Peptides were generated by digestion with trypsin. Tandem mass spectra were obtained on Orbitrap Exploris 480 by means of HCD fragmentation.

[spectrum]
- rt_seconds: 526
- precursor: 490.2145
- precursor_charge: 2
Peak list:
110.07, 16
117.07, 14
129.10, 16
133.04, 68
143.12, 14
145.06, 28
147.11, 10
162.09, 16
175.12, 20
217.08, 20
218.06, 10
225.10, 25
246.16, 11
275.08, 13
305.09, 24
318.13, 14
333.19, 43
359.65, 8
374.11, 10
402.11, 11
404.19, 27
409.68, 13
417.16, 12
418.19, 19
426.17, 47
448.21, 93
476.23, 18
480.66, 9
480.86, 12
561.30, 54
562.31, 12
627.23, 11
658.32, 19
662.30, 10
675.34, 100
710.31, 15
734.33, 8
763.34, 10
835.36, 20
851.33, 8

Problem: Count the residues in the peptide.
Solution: Residues: 9.

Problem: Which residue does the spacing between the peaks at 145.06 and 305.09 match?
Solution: Delta = 160.03; match: cysteine (C) with carbamidomethylation (residue mass 160.03).

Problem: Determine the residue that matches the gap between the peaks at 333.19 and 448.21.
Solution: The peaks are 115.02 apart, matching aspartate (D) with residue mass 115.03.

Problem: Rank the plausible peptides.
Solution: SGC(cam)NLDSAR
Probability: 90%

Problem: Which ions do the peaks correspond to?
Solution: {"117.07": "a2+", "133.04": "imm(C(cam))", "145.06": "b2+", "175.12": "y1+", "218.06": "internal GC(cam)", "246.16": "y2+", "275.08": "internal C(cam)N", "305.09": "b3+", "333.19": "y3+", "402.11": "b4-NH3+", "409.68": "y7-NH3++", "418.19": "y7++", "448.21": "y4+", "561.30": "y5+", "658.32": "y6-NH3+", "675.34": "y6+"}

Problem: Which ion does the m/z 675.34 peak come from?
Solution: m/z 675.34 is identified as y6+, representing the last 6 residues (NLDSAR), charge 1+.